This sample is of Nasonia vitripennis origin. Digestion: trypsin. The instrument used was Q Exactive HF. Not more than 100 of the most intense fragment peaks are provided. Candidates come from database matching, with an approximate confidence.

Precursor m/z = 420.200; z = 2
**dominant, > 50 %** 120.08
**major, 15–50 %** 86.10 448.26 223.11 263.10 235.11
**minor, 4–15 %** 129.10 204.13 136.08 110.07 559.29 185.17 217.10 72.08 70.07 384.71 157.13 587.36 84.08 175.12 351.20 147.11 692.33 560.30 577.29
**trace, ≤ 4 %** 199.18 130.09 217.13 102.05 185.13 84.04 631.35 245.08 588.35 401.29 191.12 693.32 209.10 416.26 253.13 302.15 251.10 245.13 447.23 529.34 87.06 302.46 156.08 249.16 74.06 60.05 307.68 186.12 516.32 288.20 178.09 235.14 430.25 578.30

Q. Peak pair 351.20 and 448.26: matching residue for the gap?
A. Observed difference: 97.06. Matching residue: proline (P). Residue mass: 97.05.

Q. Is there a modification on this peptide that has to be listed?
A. Modifications to report: none.

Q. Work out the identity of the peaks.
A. 70.07 (imm(P)) | 84.04 (imm(E-H2O)) | 84.08 (imm(K-NH3)) | 102.05 (imm(E)) | 120.08 (imm(F)) | 129.10 (y_1-H2O+) | 130.09 (y_1-NH3+) | 147.11 (y_1+) | 186.12 (y_2-H2O+) | 204.13 (y_2+) | 217.13 (internal PF-CO) | 235.11 (a_2+) | 245.08 (internal DE) | 245.13 (internal PF) | 263.10 (b_2+) | 302.15 (internal PFG) | 351.20 (y_3+) | 430.25 (y_4-H2O+) | 448.26 (y_4+) | 559.29 (y_5-H2O+) | 577.29 (y_5+) | 692.33 (y_6+)

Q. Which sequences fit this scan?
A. FDEPFGK
Match confidence: 0.99